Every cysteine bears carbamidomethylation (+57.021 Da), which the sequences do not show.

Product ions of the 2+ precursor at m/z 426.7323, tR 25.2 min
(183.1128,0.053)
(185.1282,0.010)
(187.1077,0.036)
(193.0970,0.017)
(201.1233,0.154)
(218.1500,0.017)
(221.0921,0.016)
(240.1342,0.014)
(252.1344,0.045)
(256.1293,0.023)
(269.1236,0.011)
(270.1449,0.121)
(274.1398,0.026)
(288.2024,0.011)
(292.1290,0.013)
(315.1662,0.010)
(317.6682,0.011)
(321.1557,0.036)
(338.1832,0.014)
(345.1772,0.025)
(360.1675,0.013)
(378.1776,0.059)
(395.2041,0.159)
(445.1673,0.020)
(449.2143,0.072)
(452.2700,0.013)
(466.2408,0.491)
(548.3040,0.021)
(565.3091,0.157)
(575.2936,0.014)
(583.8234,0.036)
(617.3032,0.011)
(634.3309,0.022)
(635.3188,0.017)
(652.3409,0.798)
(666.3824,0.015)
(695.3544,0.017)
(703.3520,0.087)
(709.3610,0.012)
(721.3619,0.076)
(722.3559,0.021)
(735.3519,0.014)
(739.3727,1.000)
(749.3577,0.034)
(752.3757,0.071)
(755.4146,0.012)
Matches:
- ISSVAGYR [very high]
Molecular formula: C37H61N11O12
Error: -0.1 ppm
Bonds covered: 6 of 7
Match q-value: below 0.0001
Taxon: Chaetomium thermophilum
Neutral mass: 851.450 Da
Residues the ladder does not order: Y7-R8
Fragment matches: 183.1128 is b2-H2O | 187.1077 is SV internal | 193.0970 is GY-CO internal | 201.1233 is b2 | 221.0921 is GY internal | 256.1293 is SSV-H2O internal | 270.1449 is b3-H2O | 274.1398 is SSV internal | 292.1290 is AGY internal | 315.1662 is SVAG internal | 317.6682 is y6-H2O^2 | 321.1557 is y2-NH3 | 338.1832 is y2 | 345.1772 is SSVA internal | 378.1776 is y3-NH3 | 395.2041 is y3 | 449.2143 is y4-NH3 | 466.2408 is y4 | 565.3091 is y5 | 634.3309 is y6-H2O | 635.3188 is y6-NH3 | 652.3409 is y6 | 721.3619 is y7-H2O | 739.3727 is y7

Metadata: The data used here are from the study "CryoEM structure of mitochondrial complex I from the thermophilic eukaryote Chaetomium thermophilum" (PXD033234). The sample was sourced from Thermochaetoides thermophila. Purified complex I reduced with TCEP, alkylated with IAA, digested on S-Trap, C18 desalted; nanoLC on 50 cm C18 column, 45 min gradient, Orbitrap Fusion Lumos data-dependent HCD. The sample: material: purified mitochondrial complex I. The peptides come from proteins digested with trypsin. The instrument was Orbitrap Fusion Lumos, and the fragmentation method was HCD.